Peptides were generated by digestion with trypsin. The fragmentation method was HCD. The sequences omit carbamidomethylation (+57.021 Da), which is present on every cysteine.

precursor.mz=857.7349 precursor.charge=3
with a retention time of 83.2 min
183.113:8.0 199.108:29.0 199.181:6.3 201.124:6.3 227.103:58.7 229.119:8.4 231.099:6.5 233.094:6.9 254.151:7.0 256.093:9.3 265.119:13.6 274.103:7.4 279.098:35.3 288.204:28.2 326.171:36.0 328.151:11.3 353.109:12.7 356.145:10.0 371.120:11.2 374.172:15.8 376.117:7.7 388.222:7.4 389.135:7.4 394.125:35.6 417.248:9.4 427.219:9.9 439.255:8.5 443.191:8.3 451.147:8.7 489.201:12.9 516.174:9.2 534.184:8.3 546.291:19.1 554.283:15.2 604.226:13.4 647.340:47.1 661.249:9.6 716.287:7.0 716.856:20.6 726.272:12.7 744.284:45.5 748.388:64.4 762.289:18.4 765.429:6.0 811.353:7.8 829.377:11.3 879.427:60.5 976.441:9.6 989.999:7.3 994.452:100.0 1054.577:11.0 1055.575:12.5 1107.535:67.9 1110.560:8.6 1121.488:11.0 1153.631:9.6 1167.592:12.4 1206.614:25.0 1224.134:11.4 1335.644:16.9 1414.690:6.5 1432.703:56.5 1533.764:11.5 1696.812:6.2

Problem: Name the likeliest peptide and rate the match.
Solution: [Gln->pyro-Glu]-QVYDDGTLYTPEVLDMTTEELR (confident)

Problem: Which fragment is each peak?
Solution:
183.113: a2
199.108: int TP
201.124: int EV-CO
227.103: int PE
229.119: int EV
231.099: int TE
256.093: int DGT-H2O
265.119: int YT
274.103: int DGT
279.098: int YD
288.204: y2
326.171: int PEV
328.151: int TPE
374.172: b3
394.125: int YDD
417.248: y3
427.219: int TPEV
439.255: int PEVL
451.147: int YDDG
489.201: b4
546.291: y4
554.283: int PEVLD
604.226: b5
647.340: y5
661.249: b6
716.856: y12++
744.284: b7-H2O
748.388: y6
762.289: b7
879.427: y7
976.441: y8-H2O
994.452: y8
1107.535: y9
1121.488: b10-H2O
1206.614: y10
1335.644: y11
1414.690: y12-H2O
1432.703: y12
1533.764: y13
1696.812: y14

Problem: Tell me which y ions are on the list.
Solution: y2, y3, y4, y5, y6, y7, y8, y9, y10, y11, y12, y13 and y14.

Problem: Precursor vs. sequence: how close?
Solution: The mass error is +3.7 ppm, as the calculated m/z is 857.7317.